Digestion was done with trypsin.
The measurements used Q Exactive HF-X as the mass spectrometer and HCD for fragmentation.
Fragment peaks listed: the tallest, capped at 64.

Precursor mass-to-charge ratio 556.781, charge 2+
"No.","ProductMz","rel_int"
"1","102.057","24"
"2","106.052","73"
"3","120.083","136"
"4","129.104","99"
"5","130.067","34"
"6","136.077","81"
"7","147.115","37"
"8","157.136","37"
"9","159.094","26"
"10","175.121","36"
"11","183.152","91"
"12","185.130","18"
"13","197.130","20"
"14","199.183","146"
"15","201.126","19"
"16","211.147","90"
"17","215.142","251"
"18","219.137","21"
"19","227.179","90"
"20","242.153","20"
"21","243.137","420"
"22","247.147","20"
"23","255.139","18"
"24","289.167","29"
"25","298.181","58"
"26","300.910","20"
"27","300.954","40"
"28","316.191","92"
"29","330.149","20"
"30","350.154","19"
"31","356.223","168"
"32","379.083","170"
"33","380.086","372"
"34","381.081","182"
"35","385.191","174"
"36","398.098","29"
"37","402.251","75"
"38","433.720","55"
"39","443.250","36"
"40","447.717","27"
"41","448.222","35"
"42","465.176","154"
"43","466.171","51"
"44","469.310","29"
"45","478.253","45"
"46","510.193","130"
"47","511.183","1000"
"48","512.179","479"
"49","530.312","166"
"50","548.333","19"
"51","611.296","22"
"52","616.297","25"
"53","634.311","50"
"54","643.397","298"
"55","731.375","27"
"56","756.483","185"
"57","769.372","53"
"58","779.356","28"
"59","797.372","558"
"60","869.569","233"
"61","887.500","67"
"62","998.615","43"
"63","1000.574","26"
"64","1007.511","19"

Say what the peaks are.
106.052 [y1], 219.137 [y2], 316.191 [y3], 448.222 [b4], 634.311 [b5], 797.372 [b6], 447.717 [b7++], 1007.511 [b8], 201.126 [y2-H2O], 298.181 [y3-H2O], 616.297 [b5-H2O], 779.356 [b6-H2O], 769.372 [a6], 120.083 [imm F], 136.077 [imm Y], 159.094 [imm W]

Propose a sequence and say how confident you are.
DGFKWYPLS (prob. 0.99)
Apparently also in the isolation window: LELLLQLNR, 2+, precursor 556.35. Ions: 175.121 [y1], 243.137 [b2], 289.167 [y2], 356.223 [b3], 402.251 [y3], 469.310 [b4], 530.312 [y4], 643.397 [y5], 756.483 [y6], 869.569 [y7], 998.615 [y8]